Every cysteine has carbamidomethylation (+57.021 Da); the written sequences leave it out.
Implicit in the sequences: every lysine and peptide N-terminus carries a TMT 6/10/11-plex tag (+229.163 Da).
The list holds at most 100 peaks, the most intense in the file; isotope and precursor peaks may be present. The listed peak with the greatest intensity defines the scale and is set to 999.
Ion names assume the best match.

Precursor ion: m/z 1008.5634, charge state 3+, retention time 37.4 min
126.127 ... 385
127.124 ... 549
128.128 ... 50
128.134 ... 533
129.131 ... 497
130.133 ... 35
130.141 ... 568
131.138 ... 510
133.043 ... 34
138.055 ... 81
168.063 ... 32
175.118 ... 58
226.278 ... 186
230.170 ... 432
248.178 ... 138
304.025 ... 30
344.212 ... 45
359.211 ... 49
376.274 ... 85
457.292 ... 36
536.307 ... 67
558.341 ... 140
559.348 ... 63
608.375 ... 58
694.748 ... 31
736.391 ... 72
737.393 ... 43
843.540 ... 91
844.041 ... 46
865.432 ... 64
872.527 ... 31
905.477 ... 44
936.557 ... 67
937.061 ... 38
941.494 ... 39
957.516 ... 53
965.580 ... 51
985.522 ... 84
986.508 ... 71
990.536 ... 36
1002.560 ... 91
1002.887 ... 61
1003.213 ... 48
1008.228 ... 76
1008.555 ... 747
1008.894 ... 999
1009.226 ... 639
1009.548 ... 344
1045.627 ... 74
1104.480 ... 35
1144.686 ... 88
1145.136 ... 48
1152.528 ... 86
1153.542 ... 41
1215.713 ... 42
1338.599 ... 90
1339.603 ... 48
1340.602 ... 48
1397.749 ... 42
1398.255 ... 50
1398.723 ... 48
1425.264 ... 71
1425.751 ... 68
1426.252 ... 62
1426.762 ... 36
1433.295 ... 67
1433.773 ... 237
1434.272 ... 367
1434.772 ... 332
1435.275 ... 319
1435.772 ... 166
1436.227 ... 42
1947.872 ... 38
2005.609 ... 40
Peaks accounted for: reporter ion (126.13) | reporter ion (127.12) | reporter ion (128.13) | reporter ion (128.13) | reporter ion (129.13) | reporter ion (130.13) | reporter ion (130.14) | reporter ion (131.14) | imm C(cam) (133.04) | whole tag (230.17) | b1+ (359.21) | y1+ (376.27) | y2+ (536.31) | b7++ (608.38) | y4+ (736.39) | y4+ isotope (737.39) | b9++ (843.54) | b9++ isotope (844.04) | y5+ (865.43) | b11++ (936.56) | b11++ isotope (937.06) | prec-H2O+++ (1002.56) | prec-H2O+++ isotope (1002.89) | prec-H2O+++ 2nd isotope (1003.21) | prec+++ (1008.56) | prec+++ isotope (1008.89) | prec+++ 2nd isotope (1009.23) | b5+ (1045.63) | b6+ (1144.69) | y8+ (1152.53) | y8+ isotope (1153.54) | b7+ (1215.71) | y10+ (1338.60) | y10+ isotope (1339.60) | y10+ 2nd isotope (1340.60)
Likeliest peptide: EKVTEVALKGEGTEEAECK
P(correct): 99%
Other contenders: -
Modifications: only the fixed ones
Formula: C119[13C]16H227N27[15N]4O43S
Monoisotopic mass: 3022.6668 Da
Precursor mass error: +0.5 ppm
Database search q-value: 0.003
Source protein: A-kinase anchor protein 12 (AKAP12, Q02952)
Taxon: Homo sapiens
Order not shown by the fragments: K2-E5, L8-K9, G10-E11, G12-E14, A16-E17

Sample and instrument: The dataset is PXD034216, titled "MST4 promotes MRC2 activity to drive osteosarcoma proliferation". Taxon: Homo sapiens. Cleavage enzyme: trypsin. For these measurements the instrument was Orbitrap Fusion and fragmentation was done by HCD.